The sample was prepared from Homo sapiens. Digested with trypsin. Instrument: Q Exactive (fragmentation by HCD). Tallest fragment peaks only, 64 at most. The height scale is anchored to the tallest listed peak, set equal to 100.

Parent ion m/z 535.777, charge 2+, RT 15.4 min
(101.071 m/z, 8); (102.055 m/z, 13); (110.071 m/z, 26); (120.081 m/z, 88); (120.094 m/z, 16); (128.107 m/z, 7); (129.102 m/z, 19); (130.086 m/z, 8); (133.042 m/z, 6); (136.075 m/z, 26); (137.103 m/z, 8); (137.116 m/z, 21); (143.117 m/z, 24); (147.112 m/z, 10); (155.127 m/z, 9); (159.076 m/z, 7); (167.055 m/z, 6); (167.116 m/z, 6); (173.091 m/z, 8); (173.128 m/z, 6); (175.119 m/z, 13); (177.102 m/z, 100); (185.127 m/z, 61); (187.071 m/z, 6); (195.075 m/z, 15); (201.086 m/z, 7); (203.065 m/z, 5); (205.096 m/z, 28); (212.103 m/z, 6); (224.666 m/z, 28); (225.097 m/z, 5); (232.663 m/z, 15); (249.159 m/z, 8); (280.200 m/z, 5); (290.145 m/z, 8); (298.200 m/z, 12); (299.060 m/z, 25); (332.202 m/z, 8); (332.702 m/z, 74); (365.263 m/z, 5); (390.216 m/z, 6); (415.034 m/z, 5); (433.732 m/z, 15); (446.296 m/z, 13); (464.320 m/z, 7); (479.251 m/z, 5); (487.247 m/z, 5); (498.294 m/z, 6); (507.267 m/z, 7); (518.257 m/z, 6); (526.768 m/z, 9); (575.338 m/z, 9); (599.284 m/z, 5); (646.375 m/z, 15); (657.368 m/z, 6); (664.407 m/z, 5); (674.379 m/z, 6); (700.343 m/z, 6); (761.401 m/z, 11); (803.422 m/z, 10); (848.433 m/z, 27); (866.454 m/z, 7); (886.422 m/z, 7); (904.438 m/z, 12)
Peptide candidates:
1) GFSDAEIR[Label:13C(6)15N(4)]R[Label:13C(6)15N(4)], very high, 99%
Calculated mass: 1069.5419 Da
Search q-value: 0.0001
Source protein: Chromodomain-helicase-DNA-binding protein 1 (CHD1, O14646)
Protein positions: 1125-1133
Taxon: Homo sapiens
Residues whose order the peaks leave open: A5-E6, I7-R8
Labelled peaks: 102.055 = Imm-E; 120.081 = Imm-F; 159.076 = int DA-CO; 167.116 = y1-H2O; 173.091 = int AE-CO; 177.102 = a2; 185.127 = y1; 187.071 = int DA; 201.086 = int AE; 203.065 = int SD; 205.096 = b2; 280.200 = int IR[Label:13C(6)15N(4)]; 332.702 = y5++; 390.216 = y6++; 433.732 = y7++; 464.320 = y3; 507.267 = y8++; 526.768 = p-H2O++; 866.454 = y7; 886.422 = b8